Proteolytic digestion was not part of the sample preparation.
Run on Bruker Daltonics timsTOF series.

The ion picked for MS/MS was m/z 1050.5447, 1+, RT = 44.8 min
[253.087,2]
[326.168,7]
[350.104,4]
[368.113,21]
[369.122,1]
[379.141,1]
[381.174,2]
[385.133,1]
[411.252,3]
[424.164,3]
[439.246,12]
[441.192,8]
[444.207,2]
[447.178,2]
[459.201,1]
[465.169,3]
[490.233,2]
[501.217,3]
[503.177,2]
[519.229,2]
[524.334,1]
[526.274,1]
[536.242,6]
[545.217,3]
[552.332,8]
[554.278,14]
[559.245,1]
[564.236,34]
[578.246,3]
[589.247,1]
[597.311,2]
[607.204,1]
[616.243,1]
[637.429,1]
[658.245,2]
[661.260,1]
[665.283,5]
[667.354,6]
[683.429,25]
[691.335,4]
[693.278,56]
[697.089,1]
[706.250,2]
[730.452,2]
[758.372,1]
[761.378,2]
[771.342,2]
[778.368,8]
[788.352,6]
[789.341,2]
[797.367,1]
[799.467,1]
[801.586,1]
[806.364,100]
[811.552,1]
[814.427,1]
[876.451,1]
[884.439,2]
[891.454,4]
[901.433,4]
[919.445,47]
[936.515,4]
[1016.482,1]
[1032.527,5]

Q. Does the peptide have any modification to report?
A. Nope.

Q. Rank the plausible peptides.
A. DHDPVEIIL, 99%

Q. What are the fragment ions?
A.
b7 806.364
b6 693.278
b8 919.445
b5 564.236
y6 683.429
b3 368.113
internal PVEI 439.246
a7 778.368
internal DPVE 441.192
internal PVEII 552.332
internal PVE 326.168
a5 536.242
b7-H2O 788.352
a6 665.283
precursor-H2O 1032.527
b8-H2O 901.433
a8 891.454
b4 465.169
internal HD 253.087
b3 isotope 369.122

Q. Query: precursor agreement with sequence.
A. The error is -1.8 ppm relative to the theoretical m/z of 1050.5466.

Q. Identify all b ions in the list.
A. b3, b4, b5, b6, b7 and b8.

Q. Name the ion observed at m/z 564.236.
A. The ion at m/z 564.236 is b5, corresponding to the first 5 residues (DHDPV), charge 1+.

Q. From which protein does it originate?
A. Sentrin-specific protease 6 (SENP6, Q9GZR1), residues 478 to 486.